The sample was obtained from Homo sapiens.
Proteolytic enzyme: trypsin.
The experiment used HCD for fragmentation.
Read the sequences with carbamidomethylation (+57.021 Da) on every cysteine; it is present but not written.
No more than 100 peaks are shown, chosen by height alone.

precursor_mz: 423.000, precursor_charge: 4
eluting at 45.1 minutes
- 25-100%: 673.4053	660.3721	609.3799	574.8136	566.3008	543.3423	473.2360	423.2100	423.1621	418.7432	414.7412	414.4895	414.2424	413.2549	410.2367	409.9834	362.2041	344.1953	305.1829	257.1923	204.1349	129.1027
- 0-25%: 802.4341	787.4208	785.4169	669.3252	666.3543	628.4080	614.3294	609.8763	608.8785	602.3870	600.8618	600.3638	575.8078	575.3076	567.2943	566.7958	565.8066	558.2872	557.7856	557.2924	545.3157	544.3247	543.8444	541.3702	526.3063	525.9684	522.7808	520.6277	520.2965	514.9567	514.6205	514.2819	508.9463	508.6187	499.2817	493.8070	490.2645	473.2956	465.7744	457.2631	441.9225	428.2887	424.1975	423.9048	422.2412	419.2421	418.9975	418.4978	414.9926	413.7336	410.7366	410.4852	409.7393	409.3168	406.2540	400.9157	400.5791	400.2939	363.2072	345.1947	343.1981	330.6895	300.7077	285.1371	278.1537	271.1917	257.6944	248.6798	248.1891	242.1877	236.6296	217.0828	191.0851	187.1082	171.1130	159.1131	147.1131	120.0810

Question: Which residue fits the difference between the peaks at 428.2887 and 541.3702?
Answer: Delta = 113.0815; match: leucine or isoleucine (L/I) (residue mass 113.0841).

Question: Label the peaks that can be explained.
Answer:
147.1131  y1
204.1349  y2
305.1829  y3
362.2041  y4
490.2645  y5
802.4341  y8
465.7744  y9++
574.8136  y11++
525.9684  y15+++
242.1877  b2
428.2887  b4
541.3702  b5
271.1917  b5++
628.4080  b6
493.8070  b9++
543.3423  b10++
600.3638  b11++
400.5791  b11+++
514.9567  b15+++
129.1027  y1-H2O
187.1082  y2-NH3
344.1953  y4-H2O
473.2360  y5-NH3
236.6296  y5-H2O++
785.4169  y8-NH3
457.2631  y9-NH3++
522.7808  y10-NH3++
565.8066  y11-H2O++
566.3008  y11-NH3++
666.3543  y13-NH3++
400.2939  a4
418.4978  precursor-H2O++++
418.7432  precursor-NH3++++
363.2072  y4 M+1
400.9157  b11+++ M+1
418.9975  precursor-NH3++++ M+1
526.3063  y15+++ M+1
543.8444  b10++ M+1
600.8618  b11++ M+1

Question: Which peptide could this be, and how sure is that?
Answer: IKVSLSMKVVNQGTGK
Confidence: confident

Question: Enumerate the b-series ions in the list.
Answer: b2, b4, b5, b6, b9, b10, b11 and b15.

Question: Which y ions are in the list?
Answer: y1, y2, y3, y4, y5, y8, y9, y11 and y15.

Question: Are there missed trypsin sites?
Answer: The sequence shows 2: after K2 and K8.